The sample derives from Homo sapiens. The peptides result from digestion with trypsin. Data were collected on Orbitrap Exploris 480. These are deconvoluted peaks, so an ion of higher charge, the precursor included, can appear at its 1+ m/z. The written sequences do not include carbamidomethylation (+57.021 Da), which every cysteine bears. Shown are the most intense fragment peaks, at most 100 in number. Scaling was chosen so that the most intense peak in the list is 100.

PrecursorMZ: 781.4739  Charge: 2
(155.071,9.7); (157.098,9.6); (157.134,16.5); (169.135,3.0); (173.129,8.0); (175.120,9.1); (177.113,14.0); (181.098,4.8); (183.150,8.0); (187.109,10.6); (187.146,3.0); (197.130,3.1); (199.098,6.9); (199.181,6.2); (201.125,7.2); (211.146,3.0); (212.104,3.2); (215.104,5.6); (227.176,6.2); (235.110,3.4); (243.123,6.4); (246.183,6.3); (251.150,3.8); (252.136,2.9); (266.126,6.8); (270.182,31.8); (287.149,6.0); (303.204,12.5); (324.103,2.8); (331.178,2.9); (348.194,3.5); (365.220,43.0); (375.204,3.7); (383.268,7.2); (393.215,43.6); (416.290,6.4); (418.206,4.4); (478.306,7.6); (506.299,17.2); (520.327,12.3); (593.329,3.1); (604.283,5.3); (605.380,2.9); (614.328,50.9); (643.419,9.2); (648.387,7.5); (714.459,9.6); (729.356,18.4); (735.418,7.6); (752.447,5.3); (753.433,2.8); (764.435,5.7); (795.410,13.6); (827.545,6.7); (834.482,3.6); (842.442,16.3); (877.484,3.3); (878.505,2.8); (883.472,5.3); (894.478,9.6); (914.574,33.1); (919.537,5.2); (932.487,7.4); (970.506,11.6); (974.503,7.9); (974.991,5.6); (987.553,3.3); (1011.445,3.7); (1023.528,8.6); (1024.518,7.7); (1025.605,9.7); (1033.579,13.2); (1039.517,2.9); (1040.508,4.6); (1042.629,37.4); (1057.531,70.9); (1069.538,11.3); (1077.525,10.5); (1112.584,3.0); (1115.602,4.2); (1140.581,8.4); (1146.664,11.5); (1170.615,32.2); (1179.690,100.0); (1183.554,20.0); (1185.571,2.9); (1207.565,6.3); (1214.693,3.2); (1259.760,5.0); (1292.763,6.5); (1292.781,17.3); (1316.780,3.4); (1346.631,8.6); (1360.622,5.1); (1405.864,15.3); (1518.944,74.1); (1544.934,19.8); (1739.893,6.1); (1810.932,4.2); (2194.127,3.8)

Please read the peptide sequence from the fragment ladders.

The neutral mass of the precursor (m/z 781.4739, 2+) is 1560.933 Da.

Reading from the C-terminal end, the y series starts at water plus a proton (19.018):
y2 246.183: +227.165 = maybe K + V; order not shown
y3 303.204: +57.021 = G
y4 416.290: +113.086 = L/I
y(n) 643.419: +227.129 = maybe A + R, or L/I + N, or Q + V; order not shown
y(n) 714.459: +71.040 = A
y(n) 827.545: +113.086 = L/I
y(n) 914.574: +87.029 = S
y(n) 1042.629: +128.055 = Q
y(n) 1179.690: +137.061 = H
y(n) 1292.763: +113.073 = L/I
y(n) 1405.864: +113.101 = L/I
Remainder from the last y ion to MH+: 156.08 = maybe G + V; order not shown

The b-ion series, read from the N-terminus, with a start of 1.007 (one proton):
b(n) 157.098: +156.091 = maybe R, or G + V; order not shown
b(n) 270.182: +113.084 = L/I
b(n) 383.268: +113.086 = L/I
b(n) 520.327: +137.059 = H
b(n) 648.387: +128.060 = Q
b(n) 735.418: +87.031 = S
b(n) 919.537: +184.119 = maybe A + L/I; order not shown
b(n) 1033.579: +114.042 = a mass that would fit N, or G + G
b(n) 1146.664: +113.085 = L/I
b(n) 1259.760: +113.096 = L/I
b(n) 1316.780: +57.020 = G
Interval from the last b ion to the full peptide (MH+ less H2O): 227.15 = maybe A + R, or K + V; order not shown

These singly charged ions give only part of the sequence: {156.091}LLHQSLA{114.042}LLG{227.165}. L is written for L/I.

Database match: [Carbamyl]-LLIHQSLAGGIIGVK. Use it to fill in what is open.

[Carbamyl]-L accounts for the 156.091 gap (calc. 156.090).
GG accounts for the 114.042 gap (calc. 114.043).
VK accounts for the 227.165 gap (calc. 227.163).
The peptide's calculated mass is 1560.935 Da.

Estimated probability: 85%
Peak assignments:
157.098 → b1
246.183 → y2
270.182 → b2
303.204 → y3
383.268 → b3
416.290 → y4
520.327 → b4
643.419 → y7
648.387 → b5
714.459 → y8
735.418 → b6
827.545 → y9
914.574 → y10
919.537 → b8
1025.605 → y11-NH3
1033.579 → b10
1042.629 → y11
1146.664 → b11
1179.690 → y12
1259.760 → b12
1292.763 → y13
1316.780 → b13
1405.864 → y14